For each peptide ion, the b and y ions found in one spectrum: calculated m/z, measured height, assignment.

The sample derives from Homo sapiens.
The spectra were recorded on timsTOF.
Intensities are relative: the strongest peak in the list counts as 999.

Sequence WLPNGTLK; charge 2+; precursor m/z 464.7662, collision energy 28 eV
260.197 = 79 [y2]
300.171 = 134 [b2]
361.245 = 91 [y3]
418.266 = 83 [y4]
532.309 = 232 [y5]
629.362 = 999 [y6]
742.446 = 110 [y7]

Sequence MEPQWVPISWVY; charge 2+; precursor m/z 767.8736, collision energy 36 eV
672.281 = 307 [b5]
764.398 = 999 [y6]
771.349 = 359 [b6]
863.466 = 538 [y7]
981.486 = 359 [b8]

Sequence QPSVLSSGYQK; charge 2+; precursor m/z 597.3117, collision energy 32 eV
313.151 = 165 [b3]
438.235 = 284 [y3]
495.256 = 216 [y4]
582.288 = 170 [y5]
669.320 = 494 [y6]
756.389 = 221 [b8]
782.404 = 999 [y7]
881.473 = 207 [y8]
919.452 = 349 [b9]
968.505 = 207 [y9]
1047.510 = 190 [b10]

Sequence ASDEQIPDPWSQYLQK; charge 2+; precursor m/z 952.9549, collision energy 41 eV
274.103 = 132 [b3]
388.255 = 311 [y3]
403.146 = 215 [b4]
531.205 = 999 [b5]
551.319 = 298 [y4]
644.289 = 594 [b6]
679.377 = 134 [y5]
741.341 = 140 [b7]
766.409 = 212 [y6]
856.368 = 172 [b8]
952.489 = 175 [y7]
953.421 = 166 [b9]
1049.542 = 166 [y8]
1139.500 = 132 [b10]
1164.568 = 110 [y9]
1226.532 = 223 [b11]
1261.621 = 424 [y10]
1374.705 = 153 [y11]
1502.764 = 124 [y12]

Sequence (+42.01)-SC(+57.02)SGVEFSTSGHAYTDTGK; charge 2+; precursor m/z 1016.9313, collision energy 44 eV
420.209 = 442 [y4]
434.134 = 781 [b4]
521.257 = 462 [y5]
533.202 = 999 [b5]
662.245 = 251 [b6]
684.320 = 883 [y6]
755.357 = 279 [y7]
892.416 = 313 [y8]
1224.549 = 428 [y12]
1599.729 = 353 [y15]

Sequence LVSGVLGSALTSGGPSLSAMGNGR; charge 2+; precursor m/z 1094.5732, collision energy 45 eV
357.213 = 999 [b4]
403.205 = 862 [y4]
456.282 = 872 [b5]
534.245 = 607 [y5]
605.282 = 833 [y6]
626.387 = 500 [b7]
692.314 = 793 [y7]
713.419 = 637 [b8]
784.456 = 529 [b9]
805.398 = 744 [y8]
897.540 = 637 [b10]
989.483 = 509 [y10]
998.588 = 284 [b11]
1046.505 = 725 [y11]
1085.620 = 284 [b12]
1103.526 = 450 [y12]
1190.558 = 833 [y13]
1199.663 = 715 [b14]
1291.606 = 411 [y14]
1475.727 = 578 [y16]
1619.781 = 490 [y18]

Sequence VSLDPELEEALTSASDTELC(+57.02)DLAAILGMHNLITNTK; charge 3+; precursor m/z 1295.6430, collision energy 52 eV
415.219 = 480 [b4]
463.251 = 689 [y4]
641.314 = 511 [b6]
754.398 = 287 [b7]
1083.520 = 364 [b10]
1196.604 = 225 [b11]
1215.604 = 534 [y22²⁺]
1241.667 = 999 [y11]
1297.652 = 627 [b12]
1401.704 = 403 [y26²⁺]
1437.223 = 271 [y27²⁺]

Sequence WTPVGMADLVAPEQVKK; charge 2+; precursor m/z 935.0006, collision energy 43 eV
288.134 = 440 [b2]
374.276 = 559 [y3]
385.187 = 393 [b3]
484.255 = 559 [b4]
541.277 = 779 [b5]
672.317 = 795 [b6]
728.430 = 590 [y6]
799.467 = 307 [y7]
858.381 = 999 [b8]
898.536 = 252 [y8]
971.466 = 952 [b9]
1011.620 = 503 [y9]
1126.647 = 448 [y10]
1197.684 = 307 [y11]
1328.724 = 488 [y12]
1385.746 = 464 [y13]
1581.867 = 543 [y15]

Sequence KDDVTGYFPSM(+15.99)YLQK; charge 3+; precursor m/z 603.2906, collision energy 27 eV
275.171 = 343 [y2]
388.255 = 328 [y3]
441.723 = 647 [y7²⁺]
458.225 = 290 [b4]
463.716 = 372 [b8²⁺]
515.257 = 922 [y8²⁺]
551.319 = 280 [y4]
616.294 = 704 [b6]
629.276 = 121 [b11²⁺]
698.354 = 227 [y5]
767.350 = 454 [b13²⁺]
779.357 = 261 [b7]
785.386 = 362 [y6]
882.439 = 999 [y7]
926.425 = 748 [b8]
1029.507 = 285 [y8]

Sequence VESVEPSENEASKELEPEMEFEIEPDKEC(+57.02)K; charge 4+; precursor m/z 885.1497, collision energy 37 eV
229.118 = 211 [b2]
307.143 = 500 [y2]
316.150 = 500 [b3]
415.219 = 422 [b4]
436.186 = 408 [y3]
453.205 = 532 [y7²⁺]
544.261 = 605 [b5]
647.803 = 380 [y10²⁺]
776.361 = 353 [y6]
879.407 = 275 [b16²⁺]
890.892 = 999 [y14²⁺]
905.403 = 376 [y7]
955.413 = 225 [y15²⁺]
1011.955 = 252 [y16²⁺]
1018.487 = 376 [y8]
1076.477 = 316 [y17²⁺]
1140.524 = 477 [y18²⁺]
1147.530 = 376 [y9]
1184.040 = 243 [y19²⁺]
1196.031 = 513 [b21²⁺]
1260.552 = 124 [b22²⁺]
1294.598 = 257 [y10]
1381.615 = 142 [b24²⁺]
1449.139 = 206 [y24²⁺]